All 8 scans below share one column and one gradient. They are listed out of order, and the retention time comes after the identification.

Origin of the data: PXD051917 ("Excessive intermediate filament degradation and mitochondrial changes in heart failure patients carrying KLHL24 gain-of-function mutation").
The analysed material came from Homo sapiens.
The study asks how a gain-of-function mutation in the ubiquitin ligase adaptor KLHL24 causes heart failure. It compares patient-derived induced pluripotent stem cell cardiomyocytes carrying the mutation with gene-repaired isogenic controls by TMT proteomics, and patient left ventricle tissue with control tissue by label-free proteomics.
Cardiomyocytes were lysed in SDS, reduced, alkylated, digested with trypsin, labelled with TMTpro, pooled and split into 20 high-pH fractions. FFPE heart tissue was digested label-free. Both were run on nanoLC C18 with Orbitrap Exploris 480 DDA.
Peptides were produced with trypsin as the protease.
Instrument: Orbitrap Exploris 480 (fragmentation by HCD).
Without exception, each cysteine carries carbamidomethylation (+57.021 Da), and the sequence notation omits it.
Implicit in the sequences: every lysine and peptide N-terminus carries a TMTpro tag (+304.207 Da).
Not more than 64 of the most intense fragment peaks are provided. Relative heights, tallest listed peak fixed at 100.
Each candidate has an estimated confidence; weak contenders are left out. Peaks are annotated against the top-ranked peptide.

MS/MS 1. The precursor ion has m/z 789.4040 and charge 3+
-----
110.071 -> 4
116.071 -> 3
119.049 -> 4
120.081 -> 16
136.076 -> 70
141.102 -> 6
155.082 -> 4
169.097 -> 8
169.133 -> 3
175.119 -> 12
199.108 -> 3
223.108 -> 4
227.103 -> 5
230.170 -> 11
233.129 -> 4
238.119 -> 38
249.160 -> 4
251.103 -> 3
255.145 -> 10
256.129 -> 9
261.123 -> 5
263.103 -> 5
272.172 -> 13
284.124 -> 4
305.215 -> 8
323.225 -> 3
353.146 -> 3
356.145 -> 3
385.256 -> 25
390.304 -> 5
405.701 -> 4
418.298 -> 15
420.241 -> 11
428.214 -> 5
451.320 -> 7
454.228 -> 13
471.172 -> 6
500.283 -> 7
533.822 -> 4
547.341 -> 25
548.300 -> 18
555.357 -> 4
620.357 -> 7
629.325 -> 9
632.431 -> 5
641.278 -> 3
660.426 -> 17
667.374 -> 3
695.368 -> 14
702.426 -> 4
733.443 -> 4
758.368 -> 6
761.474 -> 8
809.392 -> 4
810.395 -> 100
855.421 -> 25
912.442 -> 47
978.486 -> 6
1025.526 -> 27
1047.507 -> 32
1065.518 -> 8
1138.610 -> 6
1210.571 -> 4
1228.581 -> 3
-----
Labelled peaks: 175.119 = y1, 272.172 = y2, 385.256 = y3, 500.283 = y4, 629.325 = y5, 758.368 = y6, 855.421 = y7, 428.214 = y7^2, 912.442 = y8, 1025.526 = y9, 1138.610 = y10, 420.241 = b1, 548.300 = b2, 695.368 = b3, 810.395 = b4, 978.486 = b6, 1065.518 = b7, 1228.581 = b8, 255.145 = y2-NH3, 1047.507 = b7-H2O, 1210.571 = b8-H2O, 667.374 = a3, 141.102 = int PA-CO, 155.082 = int GP, 169.097 = int PA, 199.108 = int PE-CO, 223.108 = int SY-CO, 227.103 = int PE, 238.119 = int PAS-H2O, 251.103 = int SY, 256.129 = int PAS, 263.103 = int FD, 284.124 = int DPA, 356.145 = int PEE, 471.172 = int PEED, 120.081 = imm F, 136.076 = imm Y, 305.215 = intact tag
Peptide candidates:
  DQFDPASYIIGPEEDLPR	0.90
Recorded at 120.6 min

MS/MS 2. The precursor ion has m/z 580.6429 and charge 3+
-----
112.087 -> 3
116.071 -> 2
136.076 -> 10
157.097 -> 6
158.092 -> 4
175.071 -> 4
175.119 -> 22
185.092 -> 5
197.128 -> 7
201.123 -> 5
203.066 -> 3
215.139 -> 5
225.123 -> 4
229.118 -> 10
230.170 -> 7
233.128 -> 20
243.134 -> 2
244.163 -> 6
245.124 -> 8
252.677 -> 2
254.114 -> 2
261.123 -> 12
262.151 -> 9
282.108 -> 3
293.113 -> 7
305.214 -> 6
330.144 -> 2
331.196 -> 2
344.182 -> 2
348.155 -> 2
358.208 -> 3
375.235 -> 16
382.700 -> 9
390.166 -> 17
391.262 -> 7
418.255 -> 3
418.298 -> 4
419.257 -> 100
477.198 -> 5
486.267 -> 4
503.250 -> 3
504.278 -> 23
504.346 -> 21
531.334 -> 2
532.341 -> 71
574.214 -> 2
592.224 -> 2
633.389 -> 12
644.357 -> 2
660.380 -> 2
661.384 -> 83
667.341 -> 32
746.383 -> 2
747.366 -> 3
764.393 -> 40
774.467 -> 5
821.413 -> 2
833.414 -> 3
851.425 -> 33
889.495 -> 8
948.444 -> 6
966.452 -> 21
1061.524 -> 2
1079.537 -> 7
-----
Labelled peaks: 175.119 = y1, 262.151 = y2, 375.235 = y3, 504.278 = y4, 667.341 = y5, 764.393 = y6, 382.700 = y6^2, 851.425 = y7, 966.452 = y8, 1079.537 = y9, 419.257 = b1, 532.341 = b2, 661.384 = b3, 774.467 = b4, 889.495 = b5, 158.092 = y1-NH3, 245.124 = y2-NH3, 358.208 = y3-NH3, 486.267 = y4-H2O, 746.383 = y6-H2O, 747.366 = y6-NH3, 833.414 = y7-H2O, 948.444 = y8-H2O, 1061.524 = y9-H2O, 644.357 = b3-NH3, 391.262 = a1, 504.346 = a2, 633.389 = a3, 157.097 = int SP-CO, 175.071 = int DS-CO, 185.092 = int SP, 201.123 = int IS, 203.066 = int DS, 215.139 = int IE-CO, 225.123 = int IE-H2O, 229.118 = int ID, 233.128 = int PY-CO, 243.134 = int IE, 261.123 = int PY, 293.113 = int YE, 330.144 = int SPY-H2O, 348.155 = int SPY, 390.166 = int PYE, 477.198 = int SPYE, 503.250 = int PYEI, 112.087 = imm R-NH3, 136.076 = imm Y, 305.214 = intact tag
Peptide candidates:
  NIEIDSPYEISR	0.99
Recorded at 90.8 min

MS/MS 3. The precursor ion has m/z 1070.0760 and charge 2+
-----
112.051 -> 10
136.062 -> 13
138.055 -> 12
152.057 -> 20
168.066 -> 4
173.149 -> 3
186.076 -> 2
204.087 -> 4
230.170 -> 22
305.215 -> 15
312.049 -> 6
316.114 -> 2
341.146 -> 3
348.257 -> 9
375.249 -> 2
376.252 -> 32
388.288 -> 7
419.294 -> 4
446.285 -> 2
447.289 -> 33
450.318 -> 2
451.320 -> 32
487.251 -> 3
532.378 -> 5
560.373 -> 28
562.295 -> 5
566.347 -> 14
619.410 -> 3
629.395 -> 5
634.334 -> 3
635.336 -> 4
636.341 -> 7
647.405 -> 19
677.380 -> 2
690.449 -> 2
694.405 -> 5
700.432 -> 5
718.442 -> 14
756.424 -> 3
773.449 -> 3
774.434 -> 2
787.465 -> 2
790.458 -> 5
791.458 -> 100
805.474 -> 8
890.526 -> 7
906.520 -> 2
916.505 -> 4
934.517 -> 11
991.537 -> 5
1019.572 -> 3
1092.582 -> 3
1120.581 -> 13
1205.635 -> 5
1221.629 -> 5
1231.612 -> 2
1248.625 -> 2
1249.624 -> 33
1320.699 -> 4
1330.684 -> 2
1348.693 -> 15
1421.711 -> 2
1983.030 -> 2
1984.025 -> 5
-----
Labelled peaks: 451.320 = y1, 566.347 = y2, 694.405 = y3, 791.458 = y4, 890.526 = y5, 1019.572 = y6, 1205.635 = y8, 1421.711 = y10, 376.252 = b1, 447.289 = b2, 560.373 = b3, 647.405 = b4, 718.442 = b5, 805.474 = b6, 934.517 = b7, 991.537 = b8, 1120.581 = b9, 1249.624 = b10, 1348.693 = b11, 677.380 = y3-NH3, 773.449 = y4-H2O, 774.434 = y4-NH3, 629.395 = b4-H2O, 700.432 = b5-H2O, 787.465 = b6-H2O, 916.505 = b7-H2O, 1231.612 = b10-H2O, 1330.684 = b11-H2O, 348.257 = a1, 419.294 = a2, 532.378 = a3, 619.410 = a4, 690.449 = a5, 906.520 = a7, 1092.582 = a9, 1221.629 = a10, 1320.699 = a11, 316.114 = int EGE, 341.146 = int PQD, 305.215 = intact tag
Peptide candidates:
  AALSASEGEEVPQDK	0.99
Recorded at 77.0 min

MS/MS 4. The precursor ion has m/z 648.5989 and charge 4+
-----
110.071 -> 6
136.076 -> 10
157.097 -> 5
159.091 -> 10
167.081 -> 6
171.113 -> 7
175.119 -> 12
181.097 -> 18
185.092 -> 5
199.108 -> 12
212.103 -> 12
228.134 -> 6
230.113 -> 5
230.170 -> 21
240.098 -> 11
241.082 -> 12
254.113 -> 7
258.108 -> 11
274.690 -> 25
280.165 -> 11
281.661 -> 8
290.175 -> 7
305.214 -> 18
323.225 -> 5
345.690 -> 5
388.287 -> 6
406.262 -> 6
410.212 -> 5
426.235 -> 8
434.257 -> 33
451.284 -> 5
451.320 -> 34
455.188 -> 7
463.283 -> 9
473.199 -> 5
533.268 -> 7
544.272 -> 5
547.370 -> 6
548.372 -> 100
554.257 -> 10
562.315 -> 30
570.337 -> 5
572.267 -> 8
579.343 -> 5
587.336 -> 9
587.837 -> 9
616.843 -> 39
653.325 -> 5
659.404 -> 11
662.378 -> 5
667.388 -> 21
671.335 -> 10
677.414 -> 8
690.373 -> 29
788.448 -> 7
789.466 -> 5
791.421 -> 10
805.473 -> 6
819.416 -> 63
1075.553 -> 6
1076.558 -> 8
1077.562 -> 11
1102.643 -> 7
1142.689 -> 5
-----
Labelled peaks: 451.320 = y1, 548.372 = y2, 274.690 = y2^2, 677.414 = y3, 805.473 = y4, 1102.643 = y7, 434.257 = b1, 562.315 = b2, 690.373 = b3, 819.416 = b4, 659.404 = y3-H2O, 788.448 = y4-NH3, 406.262 = a1, 662.378 = a3, 791.421 = a4, 157.097 = int PS-CO, 167.081 = int PS-H2O, 171.113 = int PT-CO, 181.097 = int PT-H2O, 185.092 = int PS, 199.108 = int PT, 228.134 = int VQ, 230.113 = int QE-CO, 240.098 = int QE-H2O, 258.108 = int QE, 426.235 = int PTVQ, 473.199 = int PSSGGS, 305.214 = intact tag
Peptide candidates:
  EQQEPSSGGSVVPTVQEPK	0.99
Recorded at 80.0 min

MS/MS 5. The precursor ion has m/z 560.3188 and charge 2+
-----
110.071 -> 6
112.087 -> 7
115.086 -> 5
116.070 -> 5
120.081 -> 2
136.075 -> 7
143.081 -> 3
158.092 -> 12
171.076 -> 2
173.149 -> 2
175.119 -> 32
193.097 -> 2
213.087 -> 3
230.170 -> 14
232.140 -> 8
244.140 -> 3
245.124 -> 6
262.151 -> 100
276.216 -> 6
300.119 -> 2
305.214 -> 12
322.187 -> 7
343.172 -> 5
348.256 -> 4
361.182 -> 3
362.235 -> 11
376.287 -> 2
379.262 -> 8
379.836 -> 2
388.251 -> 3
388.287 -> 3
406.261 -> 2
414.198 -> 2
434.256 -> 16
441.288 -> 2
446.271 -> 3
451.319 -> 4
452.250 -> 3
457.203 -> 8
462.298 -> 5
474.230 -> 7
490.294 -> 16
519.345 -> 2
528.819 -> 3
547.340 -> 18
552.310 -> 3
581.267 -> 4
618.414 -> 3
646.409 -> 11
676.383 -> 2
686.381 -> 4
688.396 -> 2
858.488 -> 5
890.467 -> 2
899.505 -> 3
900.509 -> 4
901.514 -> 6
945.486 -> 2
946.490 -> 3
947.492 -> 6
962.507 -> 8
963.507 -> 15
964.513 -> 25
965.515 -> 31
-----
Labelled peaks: 175.119 = y1, 262.151 = y2, 474.230 = y4, 686.381 = y6, 434.256 = b1, 547.340 = b2, 646.409 = b3, 858.488 = b5, 158.092 = y1-NH3, 244.140 = y2-H2O, 245.124 = y2-NH3, 457.203 = y4-NH3, 406.261 = a1, 519.345 = a2, 618.414 = a3, 213.087 = int PD, 300.119 = int PDS, 112.087 = imm R-NH3, 305.214 = intact tag
Peptide candidates:
  ELVPDSR	0.98
Recorded at 64.8 min

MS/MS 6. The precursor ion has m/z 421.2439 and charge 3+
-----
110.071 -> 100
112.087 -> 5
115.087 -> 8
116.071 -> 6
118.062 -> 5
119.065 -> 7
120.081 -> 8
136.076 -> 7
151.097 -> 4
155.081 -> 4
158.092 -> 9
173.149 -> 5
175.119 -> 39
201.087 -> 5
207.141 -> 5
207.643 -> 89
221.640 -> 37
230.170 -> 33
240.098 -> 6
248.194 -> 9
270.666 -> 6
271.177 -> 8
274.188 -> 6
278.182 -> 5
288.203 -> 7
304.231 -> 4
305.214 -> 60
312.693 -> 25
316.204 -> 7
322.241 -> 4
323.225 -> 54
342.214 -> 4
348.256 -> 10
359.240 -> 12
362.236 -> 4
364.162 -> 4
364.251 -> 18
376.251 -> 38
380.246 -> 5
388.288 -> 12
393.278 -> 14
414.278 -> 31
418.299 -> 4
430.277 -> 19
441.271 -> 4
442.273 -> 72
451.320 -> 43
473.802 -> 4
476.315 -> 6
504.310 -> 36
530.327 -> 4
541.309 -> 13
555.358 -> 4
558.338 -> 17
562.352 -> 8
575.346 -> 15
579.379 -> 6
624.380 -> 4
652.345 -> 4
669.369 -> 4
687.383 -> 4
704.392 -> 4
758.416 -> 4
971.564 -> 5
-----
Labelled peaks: 175.119 = y1, 288.203 = y2, 359.240 = y3, 430.277 = y4, 558.338 = y5, 687.383 = y6, 758.416 = y7, 376.251 = b1, 504.310 = b2, 575.346 = b3, 704.392 = b4, 158.092 = y1-NH3, 271.177 = y2-NH3, 342.214 = y3-NH3, 541.309 = y5-NH3, 669.369 = y6-H2O, 348.256 = a1, 476.315 = a2, 112.087 = imm R-NH3, 305.214 = intact tag
Peptide candidates:
  AQAEQAALR	0.99
Recorded at 56.1 min

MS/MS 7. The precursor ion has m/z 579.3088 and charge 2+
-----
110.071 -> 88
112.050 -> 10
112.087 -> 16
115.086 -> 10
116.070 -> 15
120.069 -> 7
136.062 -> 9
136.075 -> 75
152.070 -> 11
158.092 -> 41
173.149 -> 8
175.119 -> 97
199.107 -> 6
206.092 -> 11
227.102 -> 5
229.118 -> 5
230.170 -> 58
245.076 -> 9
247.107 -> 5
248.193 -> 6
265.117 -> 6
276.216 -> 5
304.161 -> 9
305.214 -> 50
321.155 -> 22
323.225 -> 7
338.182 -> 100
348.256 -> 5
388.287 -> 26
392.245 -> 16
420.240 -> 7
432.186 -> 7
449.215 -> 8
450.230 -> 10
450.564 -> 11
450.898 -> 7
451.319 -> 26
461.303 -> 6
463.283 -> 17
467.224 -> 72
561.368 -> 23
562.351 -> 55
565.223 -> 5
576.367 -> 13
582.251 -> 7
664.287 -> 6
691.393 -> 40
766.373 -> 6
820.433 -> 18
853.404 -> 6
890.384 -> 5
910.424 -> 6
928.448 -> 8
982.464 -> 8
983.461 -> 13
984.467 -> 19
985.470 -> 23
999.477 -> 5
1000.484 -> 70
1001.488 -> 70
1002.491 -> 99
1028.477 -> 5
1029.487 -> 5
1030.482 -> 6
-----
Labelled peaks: 175.119 = y1, 338.182 = y2, 467.224 = y3, 582.251 = y4, 766.373 = y6, 392.245 = b1, 463.283 = b2, 576.367 = b3, 691.393 = b4, 820.433 = b5, 158.092 = y1-NH3, 321.155 = y2-NH3, 449.215 = y3-H2O, 565.223 = y4-NH3, 112.087 = imm R-NH3, 136.075 = imm Y, 305.214 = intact tag
Peptide candidates:
  SALDEYR	0.99
Recorded at 63.5 min

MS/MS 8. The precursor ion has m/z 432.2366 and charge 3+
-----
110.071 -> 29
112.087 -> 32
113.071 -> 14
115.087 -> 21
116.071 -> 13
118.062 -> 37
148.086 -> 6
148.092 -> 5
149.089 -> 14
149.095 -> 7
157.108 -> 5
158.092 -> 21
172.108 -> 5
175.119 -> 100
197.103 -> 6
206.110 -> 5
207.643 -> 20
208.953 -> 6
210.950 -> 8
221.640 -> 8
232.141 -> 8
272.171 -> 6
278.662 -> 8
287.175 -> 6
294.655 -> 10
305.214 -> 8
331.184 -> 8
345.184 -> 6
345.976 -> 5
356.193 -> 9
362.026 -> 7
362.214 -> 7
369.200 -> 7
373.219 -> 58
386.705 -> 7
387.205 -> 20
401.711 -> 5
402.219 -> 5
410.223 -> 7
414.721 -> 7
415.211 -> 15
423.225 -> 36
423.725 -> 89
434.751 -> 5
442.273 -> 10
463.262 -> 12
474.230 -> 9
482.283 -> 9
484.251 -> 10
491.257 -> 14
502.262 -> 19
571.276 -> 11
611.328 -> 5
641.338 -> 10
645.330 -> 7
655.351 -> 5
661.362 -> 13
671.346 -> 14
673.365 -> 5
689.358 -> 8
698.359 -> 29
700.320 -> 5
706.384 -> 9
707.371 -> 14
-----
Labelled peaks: 175.119 = y1, 232.141 = y2, 369.200 = y3, 482.283 = y4, 611.328 = y5, 442.273 = b1, 221.640 = b1^2, 278.662 = b2^2, 157.108 = y1-H2O, 158.092 = y1-NH3, 110.071 = imm H, 112.087 = imm R-NH3, 305.214 = intact tag
Peptide candidates:
  HNQELHGR	0.99
Recorded at 27.1 min